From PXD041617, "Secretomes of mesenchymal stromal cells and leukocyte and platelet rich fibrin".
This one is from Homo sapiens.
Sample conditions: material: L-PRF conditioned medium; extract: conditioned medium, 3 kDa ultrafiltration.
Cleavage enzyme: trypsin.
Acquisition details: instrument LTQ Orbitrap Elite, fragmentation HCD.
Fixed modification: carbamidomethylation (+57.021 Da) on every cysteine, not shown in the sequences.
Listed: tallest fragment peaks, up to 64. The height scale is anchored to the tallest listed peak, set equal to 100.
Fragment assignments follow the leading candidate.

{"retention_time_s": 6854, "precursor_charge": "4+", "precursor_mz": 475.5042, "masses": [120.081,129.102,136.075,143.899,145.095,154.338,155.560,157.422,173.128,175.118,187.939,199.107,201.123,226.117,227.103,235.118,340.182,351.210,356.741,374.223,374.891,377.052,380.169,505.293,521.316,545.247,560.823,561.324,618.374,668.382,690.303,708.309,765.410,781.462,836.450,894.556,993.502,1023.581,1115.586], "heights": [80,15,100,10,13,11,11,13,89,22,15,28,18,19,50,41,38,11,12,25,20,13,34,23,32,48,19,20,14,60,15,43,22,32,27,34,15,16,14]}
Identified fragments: imm(Y) (136.075); imm(F) (120.081); y5 (668.382); internal-PE (227.103); b4 (545.247); b5 (708.309); b2 (235.118); internal-PEL (340.182); b3-H2O (380.169); y7 (894.556); y6 (781.462); y4 (521.316); internal-PE-CO (199.107); y9+++ (374.223); y1 (175.118); y9++ 13C (561.324); y9++ (560.823); y8 (1023.581); b5-H2O (690.303)
Peptide call: HPYFYAPELLFFAKR
How sure: almost certain, 99%
Modifications: none
Elemental formula: C96H131N21O20
Explained intensity: 66%
Bonds covered: 10 of 14
Species: Homo sapiens
Neutral mass: 1897.988 Da
Residues the ladder does not order: H1-P2, Y3-F4, F12-K14